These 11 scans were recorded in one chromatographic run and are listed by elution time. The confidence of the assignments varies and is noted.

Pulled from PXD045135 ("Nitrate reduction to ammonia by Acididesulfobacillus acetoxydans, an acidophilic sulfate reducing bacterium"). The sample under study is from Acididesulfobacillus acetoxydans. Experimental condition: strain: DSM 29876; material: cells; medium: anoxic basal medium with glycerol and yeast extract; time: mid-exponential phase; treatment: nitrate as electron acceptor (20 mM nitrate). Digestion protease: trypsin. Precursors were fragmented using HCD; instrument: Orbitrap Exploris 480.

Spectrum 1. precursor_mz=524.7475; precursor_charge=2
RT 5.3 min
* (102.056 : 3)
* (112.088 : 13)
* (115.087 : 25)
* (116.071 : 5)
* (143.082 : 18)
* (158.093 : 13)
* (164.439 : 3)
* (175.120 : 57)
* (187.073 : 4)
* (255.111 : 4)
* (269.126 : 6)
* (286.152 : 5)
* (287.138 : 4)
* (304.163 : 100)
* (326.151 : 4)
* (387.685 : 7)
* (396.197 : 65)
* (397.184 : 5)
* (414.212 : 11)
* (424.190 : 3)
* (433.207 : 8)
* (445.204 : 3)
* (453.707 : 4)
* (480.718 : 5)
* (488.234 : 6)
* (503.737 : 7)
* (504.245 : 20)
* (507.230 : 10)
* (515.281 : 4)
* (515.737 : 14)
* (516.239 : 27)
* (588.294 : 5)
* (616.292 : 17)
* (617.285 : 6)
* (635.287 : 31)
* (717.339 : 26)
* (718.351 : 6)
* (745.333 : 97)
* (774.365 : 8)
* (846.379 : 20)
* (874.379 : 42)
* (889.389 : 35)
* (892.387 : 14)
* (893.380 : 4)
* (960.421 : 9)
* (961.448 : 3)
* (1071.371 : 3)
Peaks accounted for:
  102.056 immonium E
  112.088 immonium R-NH3
  115.087 a2+
  143.082 b2+
  158.093 y1-NH3+
  175.120 y1+
  187.073 internal AD
  286.152 y2-H2O+
  287.138 y2-NH3+
  304.163 y2+
  387.685 y6-NH3++
  396.197 y6++
  397.184 b4-NH3+
  414.212 b4+
  433.207 y3+
  453.707 y7++
  480.718 y8-NH3++
  488.234 internal RMAE
  504.245 y4+
  515.737 precursor-H2O++
  516.239 precursor-NH3++
  588.294 a6+
  616.292 b6+
  635.287 y5+
  717.339 a7+
  745.333 b7+
  774.365 y6-NH3+
  846.379 a8+
  874.379 b8+
  889.389 y7-NH3+
  960.421 y8-NH3+
Sequences that fit:
#1 AADRMAEER: near certain

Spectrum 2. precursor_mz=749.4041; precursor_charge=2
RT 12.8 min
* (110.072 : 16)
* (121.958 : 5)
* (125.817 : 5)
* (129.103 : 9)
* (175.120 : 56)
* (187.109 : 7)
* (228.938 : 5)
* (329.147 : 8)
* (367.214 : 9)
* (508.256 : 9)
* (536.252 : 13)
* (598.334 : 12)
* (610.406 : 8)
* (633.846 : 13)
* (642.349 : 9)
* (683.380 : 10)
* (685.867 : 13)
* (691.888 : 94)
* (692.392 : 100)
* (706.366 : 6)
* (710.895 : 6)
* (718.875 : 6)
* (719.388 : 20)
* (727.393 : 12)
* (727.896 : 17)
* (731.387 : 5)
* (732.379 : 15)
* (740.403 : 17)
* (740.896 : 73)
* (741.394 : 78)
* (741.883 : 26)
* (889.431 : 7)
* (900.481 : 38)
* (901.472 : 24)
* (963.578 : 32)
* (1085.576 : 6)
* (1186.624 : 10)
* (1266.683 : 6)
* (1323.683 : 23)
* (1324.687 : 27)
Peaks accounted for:
  110.072 immonium H
  175.120 y1+
  187.109 a2+
  329.147 b4+
  598.334 b6+
  633.846 y11-NH3++
  642.349 y11++
  683.380 y12-NH3++
  691.888 y12++
  692.392 y12++ isotope
  740.403 precursor-H2O++
  740.896 precursor-NH3++
  741.394 precursor-NH3++ isotope
  900.481 y7+
  1085.576 b10+
  1186.624 b11+
  1266.683 y11-NH3+
  1323.683 b12+
  1324.687 b12+ isotope
Sequences that fit:
#1 DVGGLRPYQVTHR: near certain

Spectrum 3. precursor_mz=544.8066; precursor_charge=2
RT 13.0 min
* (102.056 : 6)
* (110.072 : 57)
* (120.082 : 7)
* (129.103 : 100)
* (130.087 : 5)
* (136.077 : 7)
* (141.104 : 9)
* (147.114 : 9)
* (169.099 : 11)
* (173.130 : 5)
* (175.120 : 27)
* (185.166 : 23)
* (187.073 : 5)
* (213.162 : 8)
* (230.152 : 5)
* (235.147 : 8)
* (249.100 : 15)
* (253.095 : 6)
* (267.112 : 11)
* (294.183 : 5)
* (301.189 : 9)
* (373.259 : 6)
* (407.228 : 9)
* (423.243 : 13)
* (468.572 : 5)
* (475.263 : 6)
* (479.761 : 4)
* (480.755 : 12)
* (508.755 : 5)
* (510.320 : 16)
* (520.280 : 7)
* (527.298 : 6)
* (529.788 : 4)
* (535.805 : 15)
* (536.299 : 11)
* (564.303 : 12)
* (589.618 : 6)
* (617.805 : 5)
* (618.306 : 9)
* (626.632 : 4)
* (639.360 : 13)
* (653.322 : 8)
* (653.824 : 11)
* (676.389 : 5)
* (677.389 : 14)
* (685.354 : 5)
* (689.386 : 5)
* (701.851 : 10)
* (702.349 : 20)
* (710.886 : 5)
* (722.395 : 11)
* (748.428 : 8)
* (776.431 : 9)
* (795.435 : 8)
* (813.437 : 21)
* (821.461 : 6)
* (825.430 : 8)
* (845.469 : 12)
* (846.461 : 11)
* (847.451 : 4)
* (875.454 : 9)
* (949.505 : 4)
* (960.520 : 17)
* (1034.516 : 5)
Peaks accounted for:
  102.056 immonium E
  110.072 immonium H
  120.082 immonium F
  129.103 y1-H2O+
  130.087 y1-NH3+
  147.114 y1+
  294.183 y2+
  407.228 y6++
  480.755 y7++
  520.280 y4+
  535.805 precursor-H2O++
  536.299 precursor-NH3++
  676.389 y5+
  795.435 b6+
  813.437 y6+
  960.520 y7+
Sequences that fit:
#1 KFHRPEFK: near certain
Probably mixed in: TKVLKDHEPEHPAAEEEHEHVVR [z=5] - y1+ 175.120, b2+ 230.152, y3+ 373.259, y4+ 510.320, y5+ 639.360, y8+ 1034.516

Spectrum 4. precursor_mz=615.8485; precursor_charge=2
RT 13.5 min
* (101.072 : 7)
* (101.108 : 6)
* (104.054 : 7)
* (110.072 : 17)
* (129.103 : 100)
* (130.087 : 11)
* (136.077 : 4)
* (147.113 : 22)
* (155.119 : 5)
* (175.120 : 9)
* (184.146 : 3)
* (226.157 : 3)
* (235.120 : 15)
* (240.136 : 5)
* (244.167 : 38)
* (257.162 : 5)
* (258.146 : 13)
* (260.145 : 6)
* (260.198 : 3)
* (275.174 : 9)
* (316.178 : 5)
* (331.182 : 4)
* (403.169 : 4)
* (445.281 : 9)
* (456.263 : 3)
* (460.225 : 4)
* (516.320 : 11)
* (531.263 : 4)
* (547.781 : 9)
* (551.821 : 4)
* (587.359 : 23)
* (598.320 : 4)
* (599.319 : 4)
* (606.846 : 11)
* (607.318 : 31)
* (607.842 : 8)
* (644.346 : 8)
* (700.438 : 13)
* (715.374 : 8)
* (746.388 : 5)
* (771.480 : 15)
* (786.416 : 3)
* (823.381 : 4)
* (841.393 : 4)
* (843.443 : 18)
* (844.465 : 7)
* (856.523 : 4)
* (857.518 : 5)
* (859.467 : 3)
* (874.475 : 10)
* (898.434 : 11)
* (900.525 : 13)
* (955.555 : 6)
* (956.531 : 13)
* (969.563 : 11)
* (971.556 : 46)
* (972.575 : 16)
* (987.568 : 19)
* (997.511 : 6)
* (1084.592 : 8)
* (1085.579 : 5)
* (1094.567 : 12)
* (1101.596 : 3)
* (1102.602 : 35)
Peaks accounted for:
  101.072 immonium Q
  101.108 a1+
  104.054 immonium M
  129.103 y1-H2O+
  130.087 y1-NH3+
  147.113 y1+
  257.162 y2-H2O+
  258.146 y2-NH3+
  260.145 b2+
  275.174 y2+
  331.182 b3+
  403.169 internal MAEA
  445.281 y4+
  460.225 b4+
  516.320 y5+
  531.263 b5+
  587.359 y6+
  606.846 precursor-H2O++
  644.346 b6+
  700.438 y7+
  715.374 b7+
  771.480 y8+
  786.416 b8+
  843.443 b9+
  900.525 y9+
  956.531 b10+
  971.556 y10+
  1084.592 b11+
  1085.579 y11-NH3+
  1102.602 y11+
Sequences that fit:
#1 KMAEAIAAGIQK: near certain

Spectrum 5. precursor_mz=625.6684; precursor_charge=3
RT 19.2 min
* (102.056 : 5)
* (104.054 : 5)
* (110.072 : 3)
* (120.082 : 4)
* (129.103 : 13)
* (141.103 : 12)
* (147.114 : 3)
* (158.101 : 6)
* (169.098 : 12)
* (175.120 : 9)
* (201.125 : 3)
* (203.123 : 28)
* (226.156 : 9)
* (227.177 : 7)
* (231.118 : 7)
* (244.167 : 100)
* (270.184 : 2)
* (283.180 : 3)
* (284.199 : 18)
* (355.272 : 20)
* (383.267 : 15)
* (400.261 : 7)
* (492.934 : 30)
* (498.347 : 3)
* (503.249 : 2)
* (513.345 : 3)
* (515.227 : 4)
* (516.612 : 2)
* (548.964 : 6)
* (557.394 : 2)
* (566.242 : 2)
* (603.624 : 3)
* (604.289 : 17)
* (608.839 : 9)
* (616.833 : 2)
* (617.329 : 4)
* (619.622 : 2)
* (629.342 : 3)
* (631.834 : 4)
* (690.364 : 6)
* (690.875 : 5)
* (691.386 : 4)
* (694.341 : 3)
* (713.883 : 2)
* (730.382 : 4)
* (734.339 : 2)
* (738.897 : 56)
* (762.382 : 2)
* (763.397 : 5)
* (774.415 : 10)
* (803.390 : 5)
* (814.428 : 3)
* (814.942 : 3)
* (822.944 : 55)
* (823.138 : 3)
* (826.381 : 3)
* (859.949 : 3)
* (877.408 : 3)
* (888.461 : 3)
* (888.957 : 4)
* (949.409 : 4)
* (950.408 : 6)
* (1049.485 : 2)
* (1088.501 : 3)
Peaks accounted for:
  102.056 immonium E
  104.054 immonium M
  175.120 y1+
  203.123 a2+
  231.118 b2+
  516.612 y13+++
  548.964 y14+++
  557.394 y4+
  608.839 y10++
  690.364 y11++
  730.382 y12-NH3++
  738.897 y12++
  774.415 y13++
  814.428 y14-NH3++
  822.944 y14++
Sequences that fit:
#1 MVPAPYSEAKEDLIRR: very likely

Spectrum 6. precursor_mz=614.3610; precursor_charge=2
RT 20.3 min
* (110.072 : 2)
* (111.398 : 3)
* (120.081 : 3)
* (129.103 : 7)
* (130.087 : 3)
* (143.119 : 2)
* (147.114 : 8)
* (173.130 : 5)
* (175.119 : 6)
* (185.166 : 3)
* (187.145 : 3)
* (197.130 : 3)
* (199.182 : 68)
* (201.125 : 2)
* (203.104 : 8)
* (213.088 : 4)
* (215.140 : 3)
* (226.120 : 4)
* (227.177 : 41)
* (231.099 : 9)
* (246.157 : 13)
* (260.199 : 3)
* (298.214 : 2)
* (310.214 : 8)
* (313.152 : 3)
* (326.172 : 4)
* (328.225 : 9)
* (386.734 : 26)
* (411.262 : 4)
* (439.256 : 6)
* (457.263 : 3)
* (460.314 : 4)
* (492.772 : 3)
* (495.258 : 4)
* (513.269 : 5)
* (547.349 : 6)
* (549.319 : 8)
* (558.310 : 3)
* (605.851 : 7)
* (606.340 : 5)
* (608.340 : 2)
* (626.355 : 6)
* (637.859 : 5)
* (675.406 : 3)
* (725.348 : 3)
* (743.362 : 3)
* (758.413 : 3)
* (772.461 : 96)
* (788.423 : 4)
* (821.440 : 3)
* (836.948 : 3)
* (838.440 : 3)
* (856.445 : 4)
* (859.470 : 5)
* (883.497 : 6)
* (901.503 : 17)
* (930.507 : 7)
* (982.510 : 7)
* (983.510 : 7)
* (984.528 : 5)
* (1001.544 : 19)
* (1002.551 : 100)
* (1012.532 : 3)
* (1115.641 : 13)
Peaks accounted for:
  175.119 y1+
  199.182 a2+
  227.177 b2+
  298.214 b3+
  605.851 precursor-NH3++
  626.355 y5-H2O+
  758.413 y6+
  859.470 y7+
  930.507 y8+
  984.528 y9-NH3+
  1001.544 y9+
Sequences that fit:
#1 IIAATNQDLLR: near certain
Probably mixed in: ILTEPQSSLIK [z=2] - y1+ 147.114, y2+ 260.199, b3+ 328.225, y4+ 460.314, y5+ 547.349, y6+ 675.406, y7+ 772.461, b8+ 856.445, y8+ 901.503, y9+ 1002.551, y10+ 1115.641

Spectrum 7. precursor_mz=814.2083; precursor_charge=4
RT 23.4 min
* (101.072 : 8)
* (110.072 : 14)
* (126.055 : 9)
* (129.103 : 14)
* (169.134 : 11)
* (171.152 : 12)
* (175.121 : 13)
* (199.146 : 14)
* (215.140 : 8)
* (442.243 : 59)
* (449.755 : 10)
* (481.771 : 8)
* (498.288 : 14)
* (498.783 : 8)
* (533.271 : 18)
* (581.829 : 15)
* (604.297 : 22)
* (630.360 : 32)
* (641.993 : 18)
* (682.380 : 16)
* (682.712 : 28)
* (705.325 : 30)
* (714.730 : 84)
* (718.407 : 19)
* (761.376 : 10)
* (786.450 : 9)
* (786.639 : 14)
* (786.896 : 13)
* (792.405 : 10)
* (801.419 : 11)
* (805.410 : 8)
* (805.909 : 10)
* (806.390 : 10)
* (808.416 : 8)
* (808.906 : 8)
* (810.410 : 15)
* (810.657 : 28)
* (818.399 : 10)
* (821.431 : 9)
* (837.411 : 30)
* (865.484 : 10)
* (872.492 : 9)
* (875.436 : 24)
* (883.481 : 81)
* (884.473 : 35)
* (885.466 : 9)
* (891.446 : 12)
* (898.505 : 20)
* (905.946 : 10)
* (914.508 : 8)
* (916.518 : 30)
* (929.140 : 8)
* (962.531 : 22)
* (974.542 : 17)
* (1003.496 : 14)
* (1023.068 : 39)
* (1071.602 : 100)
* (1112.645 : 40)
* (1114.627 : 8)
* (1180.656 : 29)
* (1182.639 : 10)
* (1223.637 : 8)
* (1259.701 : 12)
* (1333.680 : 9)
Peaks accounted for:
  101.072 immonium Q
  171.152 a2+
  175.121 y1+
  199.146 b2+
  442.243 y8++
  449.755 b8-H2O++
  498.288 b9-H2O++
  498.783 y9++
  581.829 y11-H2O++
  682.380 y19+++
  682.712 y19+++ isotope
  714.730 y20+++
  718.407 b6+
  883.481 y8+
  898.505 b8-H2O+
  916.518 b8+
  974.542 y18++
  1023.068 y19++
  1071.602 y20++
  1112.645 b10+
  1180.656 y11+
  1259.701 y24-H2O++
Sequences that fit:
#1 VVIKDYPTPVPPPVQTVKDPSLPAGQQQVR: very likely

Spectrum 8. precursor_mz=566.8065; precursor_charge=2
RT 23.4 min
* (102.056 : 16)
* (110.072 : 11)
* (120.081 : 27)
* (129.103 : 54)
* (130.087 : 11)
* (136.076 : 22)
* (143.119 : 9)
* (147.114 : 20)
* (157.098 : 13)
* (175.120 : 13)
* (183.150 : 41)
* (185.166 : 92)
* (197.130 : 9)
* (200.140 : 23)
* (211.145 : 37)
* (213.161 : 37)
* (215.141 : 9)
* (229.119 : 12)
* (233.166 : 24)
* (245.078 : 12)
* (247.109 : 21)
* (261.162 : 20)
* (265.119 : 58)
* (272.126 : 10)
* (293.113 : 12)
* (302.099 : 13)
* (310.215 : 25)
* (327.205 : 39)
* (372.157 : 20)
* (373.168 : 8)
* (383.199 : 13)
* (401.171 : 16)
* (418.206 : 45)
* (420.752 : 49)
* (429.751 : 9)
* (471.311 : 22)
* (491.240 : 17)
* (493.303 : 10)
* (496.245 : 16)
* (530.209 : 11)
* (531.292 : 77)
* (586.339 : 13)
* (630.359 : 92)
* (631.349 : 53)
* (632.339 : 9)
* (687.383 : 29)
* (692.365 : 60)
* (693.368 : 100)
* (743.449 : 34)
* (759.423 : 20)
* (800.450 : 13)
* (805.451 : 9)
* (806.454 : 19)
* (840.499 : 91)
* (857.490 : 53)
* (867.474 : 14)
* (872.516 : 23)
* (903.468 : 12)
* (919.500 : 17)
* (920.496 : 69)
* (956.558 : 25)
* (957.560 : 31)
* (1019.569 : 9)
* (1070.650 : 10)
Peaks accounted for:
  102.056 a1+
  136.076 immonium Y
  175.120 y1+
  265.119 a2+
  293.113 b2+
  310.215 internal PLV
  372.157 b3-H2O+
  418.206 y4+
  420.752 y8++
  531.292 y5+
  630.359 y6+
  743.449 y7+
  840.499 y8+
Sequences that fit:
#1 EYPLVIGGER: near certain
Probably mixed in: LVNLPVGEYK [z=2] - y1+ 147.114, b2+ 213.161, b3+ 327.205, y4+ 496.245, y6+ 692.365, y7+ 805.451, y8+ 919.500

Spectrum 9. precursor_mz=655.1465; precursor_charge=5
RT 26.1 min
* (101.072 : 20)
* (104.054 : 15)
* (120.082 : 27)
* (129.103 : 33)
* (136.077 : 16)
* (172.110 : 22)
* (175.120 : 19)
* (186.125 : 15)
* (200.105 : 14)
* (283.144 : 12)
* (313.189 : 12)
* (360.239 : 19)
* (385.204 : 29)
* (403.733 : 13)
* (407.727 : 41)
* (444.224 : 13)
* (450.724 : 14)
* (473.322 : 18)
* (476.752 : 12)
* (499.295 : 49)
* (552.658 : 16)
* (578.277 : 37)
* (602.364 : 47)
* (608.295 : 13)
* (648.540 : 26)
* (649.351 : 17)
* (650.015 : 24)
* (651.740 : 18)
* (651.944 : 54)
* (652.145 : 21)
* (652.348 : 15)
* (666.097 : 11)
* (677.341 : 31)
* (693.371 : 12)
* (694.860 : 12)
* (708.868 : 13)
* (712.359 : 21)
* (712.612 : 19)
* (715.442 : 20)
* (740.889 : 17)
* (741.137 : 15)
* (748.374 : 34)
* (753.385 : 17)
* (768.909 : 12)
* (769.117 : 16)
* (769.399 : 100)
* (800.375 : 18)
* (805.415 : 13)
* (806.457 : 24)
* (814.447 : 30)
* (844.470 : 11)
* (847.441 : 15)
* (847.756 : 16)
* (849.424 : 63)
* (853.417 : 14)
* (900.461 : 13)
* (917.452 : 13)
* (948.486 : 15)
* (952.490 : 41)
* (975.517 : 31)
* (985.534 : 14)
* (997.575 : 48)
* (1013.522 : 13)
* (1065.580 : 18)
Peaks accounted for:
  101.072 a1+
  120.082 immonium F
  172.110 a2+
  175.120 y1+
  200.105 b2+
  283.144 internal PGQ
  313.189 b3+
  360.239 y3+
  473.322 y4+
  499.295 y9++
  552.658 y15+++
  602.364 y5+
  651.740 precursor-NH3^5
  651.944 precursor-NH3^5 isotope
  652.145 precursor-NH3^5 2nd isotope
  652.348 precursor-NH3^5 3rd isotope
  715.442 y6+
  917.452 b9-H2O+
  997.575 y9+
Sequences that fit:
#1 QALLADAHDLHSDNDFGKNVLPGQIELGKR: very likely
Probably mixed in: AFPEHSLAVIMPAQSNPR [z=3] - y7+ 769.399, b9+ 952.490, y9+ 1013.522, b10+ 1065.580

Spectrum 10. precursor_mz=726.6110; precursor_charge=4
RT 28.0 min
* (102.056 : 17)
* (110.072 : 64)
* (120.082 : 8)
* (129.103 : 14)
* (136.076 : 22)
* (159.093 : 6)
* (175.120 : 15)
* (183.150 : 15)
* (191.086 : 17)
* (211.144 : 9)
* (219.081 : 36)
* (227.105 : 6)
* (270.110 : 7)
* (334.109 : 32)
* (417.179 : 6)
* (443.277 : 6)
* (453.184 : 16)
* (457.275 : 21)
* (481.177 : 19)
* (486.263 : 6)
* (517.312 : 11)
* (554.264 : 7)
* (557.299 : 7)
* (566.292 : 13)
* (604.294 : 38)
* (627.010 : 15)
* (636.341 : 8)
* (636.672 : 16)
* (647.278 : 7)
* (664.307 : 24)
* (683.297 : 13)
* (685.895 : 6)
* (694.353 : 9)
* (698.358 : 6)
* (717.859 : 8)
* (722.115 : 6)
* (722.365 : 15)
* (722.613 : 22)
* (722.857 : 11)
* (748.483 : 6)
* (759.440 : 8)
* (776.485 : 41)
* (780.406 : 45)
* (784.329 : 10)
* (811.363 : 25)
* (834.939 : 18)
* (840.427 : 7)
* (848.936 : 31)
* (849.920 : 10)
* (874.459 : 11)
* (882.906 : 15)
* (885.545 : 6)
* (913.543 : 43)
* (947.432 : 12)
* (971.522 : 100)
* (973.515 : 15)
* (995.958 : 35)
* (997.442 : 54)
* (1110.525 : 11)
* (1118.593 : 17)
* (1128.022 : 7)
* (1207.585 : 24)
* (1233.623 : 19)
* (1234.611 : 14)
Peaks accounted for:
  102.056 immonium E
  110.072 immonium H
  120.082 immonium F
  136.076 immonium Y
  159.093 immonium W
  175.120 y1+
  183.150 internal LP-CO
  211.144 internal LP
  227.105 internal PE
  457.275 b8++
  554.264 y4+
  566.292 b15+++
  604.294 y9++
  636.341 b17+++
  636.672 b17+++ isotope
  664.307 y16+++
  683.297 y5+
  698.358 b18+++
  722.115 precursor-H2O++++
  722.365 precursor-NH3++++
  722.613 precursor-NH3++++ isotope
  748.483 a7+
  776.485 b7+
  780.406 b14++
  811.363 y6+
  840.427 b15-NH3++
  848.936 b15++
  882.906 y14++
  885.545 a8+
  913.543 b8+
  947.432 y15++
  995.958 y16++
  997.442 y7+
  1110.525 y8+
  1207.585 y9+
Sequences that fit:
#1 NPVRLPVHPEAFSDHPLWQEYSER: very likely

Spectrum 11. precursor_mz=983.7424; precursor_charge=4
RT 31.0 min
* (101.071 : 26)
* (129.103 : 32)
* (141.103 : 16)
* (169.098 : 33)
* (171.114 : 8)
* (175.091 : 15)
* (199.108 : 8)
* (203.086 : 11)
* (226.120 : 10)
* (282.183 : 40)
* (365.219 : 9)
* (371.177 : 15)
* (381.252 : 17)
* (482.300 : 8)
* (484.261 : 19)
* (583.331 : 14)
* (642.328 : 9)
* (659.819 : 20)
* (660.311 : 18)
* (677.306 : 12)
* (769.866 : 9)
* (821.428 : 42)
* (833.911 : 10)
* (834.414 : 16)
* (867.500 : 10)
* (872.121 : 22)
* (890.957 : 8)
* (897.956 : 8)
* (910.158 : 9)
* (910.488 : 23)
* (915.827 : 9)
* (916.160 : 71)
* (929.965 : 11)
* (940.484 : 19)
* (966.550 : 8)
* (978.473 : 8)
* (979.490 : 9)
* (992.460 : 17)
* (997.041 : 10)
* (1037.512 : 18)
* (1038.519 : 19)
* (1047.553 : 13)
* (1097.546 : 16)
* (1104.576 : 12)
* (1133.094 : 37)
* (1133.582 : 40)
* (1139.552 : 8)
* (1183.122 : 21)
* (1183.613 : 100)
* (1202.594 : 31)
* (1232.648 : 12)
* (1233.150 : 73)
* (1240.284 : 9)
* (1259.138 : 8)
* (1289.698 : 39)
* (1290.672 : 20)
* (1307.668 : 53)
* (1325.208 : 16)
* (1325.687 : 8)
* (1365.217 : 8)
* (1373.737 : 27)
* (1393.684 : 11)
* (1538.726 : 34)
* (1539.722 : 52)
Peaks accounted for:
  101.071 immonium Q
  129.103 y1-H2O+
  171.114 a2+
  199.108 b2+
  642.328 b6+
  659.819 b12++
  821.428 y8+
  872.121 y24+++
  979.490 precursor-NH3++++
  1097.546 y30+++
  1202.594 y33+++
  1259.138 y23++
  1307.668 y24++
Sequences that fit:
#1 TPQPAFPAQHQDPPGLESLMNPRPLFEDPGYRGSGK: toss-up
Probably mixed in: MAPALVTGNTIVLKPSSETPNNAFEFAK [z=3] - b2+ 203.086, y3+ 365.219, b4+ 371.177, b5+ 484.261, b6+ 583.331, y9+ 1037.512, y14+ 1538.726